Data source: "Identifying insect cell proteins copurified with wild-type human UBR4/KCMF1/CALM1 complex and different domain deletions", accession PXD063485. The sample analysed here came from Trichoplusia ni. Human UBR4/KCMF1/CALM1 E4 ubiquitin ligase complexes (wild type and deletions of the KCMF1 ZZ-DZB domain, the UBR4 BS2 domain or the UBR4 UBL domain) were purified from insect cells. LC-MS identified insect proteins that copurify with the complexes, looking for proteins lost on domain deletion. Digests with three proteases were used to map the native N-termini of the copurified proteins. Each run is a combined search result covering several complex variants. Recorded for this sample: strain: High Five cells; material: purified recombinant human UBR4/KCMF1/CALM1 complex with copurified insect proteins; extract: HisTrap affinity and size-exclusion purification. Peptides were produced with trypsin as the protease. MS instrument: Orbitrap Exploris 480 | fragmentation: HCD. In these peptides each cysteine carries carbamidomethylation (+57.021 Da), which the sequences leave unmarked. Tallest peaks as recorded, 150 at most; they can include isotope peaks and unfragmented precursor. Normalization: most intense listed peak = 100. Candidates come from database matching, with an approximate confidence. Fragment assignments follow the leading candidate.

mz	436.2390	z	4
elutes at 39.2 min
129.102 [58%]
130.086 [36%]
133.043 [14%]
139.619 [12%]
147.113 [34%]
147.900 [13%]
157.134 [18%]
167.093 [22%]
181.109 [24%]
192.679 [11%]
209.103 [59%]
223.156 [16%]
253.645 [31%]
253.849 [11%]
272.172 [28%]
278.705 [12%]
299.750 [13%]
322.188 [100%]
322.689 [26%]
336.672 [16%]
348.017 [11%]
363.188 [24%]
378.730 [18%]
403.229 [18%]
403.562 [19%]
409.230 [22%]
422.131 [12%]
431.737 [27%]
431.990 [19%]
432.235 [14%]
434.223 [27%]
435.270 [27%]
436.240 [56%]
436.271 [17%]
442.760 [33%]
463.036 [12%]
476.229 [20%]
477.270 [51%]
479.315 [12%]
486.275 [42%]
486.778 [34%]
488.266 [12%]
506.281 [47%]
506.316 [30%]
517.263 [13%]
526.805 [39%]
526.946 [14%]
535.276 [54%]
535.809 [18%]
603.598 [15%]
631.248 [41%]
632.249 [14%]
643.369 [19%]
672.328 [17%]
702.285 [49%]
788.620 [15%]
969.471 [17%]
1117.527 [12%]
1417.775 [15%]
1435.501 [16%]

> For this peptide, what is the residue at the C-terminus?
Lysine, K.

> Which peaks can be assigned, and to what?
147.11 [y1], 363.19 [y3], 434.22 [y4], 535.28 [y5], 672.33 [y6], 336.67 [y6^2+], 209.10 [b2], 322.19 [b3], 643.37 [b6], 378.73 [b7^2+], 442.76 [b8^2+], 486.28 [b9^2+], 535.81 [b10^2+], 403.23 [b11^3+], 129.10 [y1-H2O], 130.09 [y1-NH3], 517.26 [y5-H2O], 969.47 [y9-NH3], 477.27 [b9-H2O^2+], 526.81 [b10-H2O^2+], 181.11 [a2], 431.74 [parent-H2O^4+], 436.24 [parent^4+], 435.27 [LIAH internal], 403.56 [b11^3+ isotope], 431.99 [parent-H2O^4+ isotope], 486.78 [b9^2+ isotope]

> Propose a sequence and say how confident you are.
HALIAHIQSVHTATDK
Posterior probability: 99%

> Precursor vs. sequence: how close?
The error is -0.1 ppm relative to the theoretical m/z of 436.2391.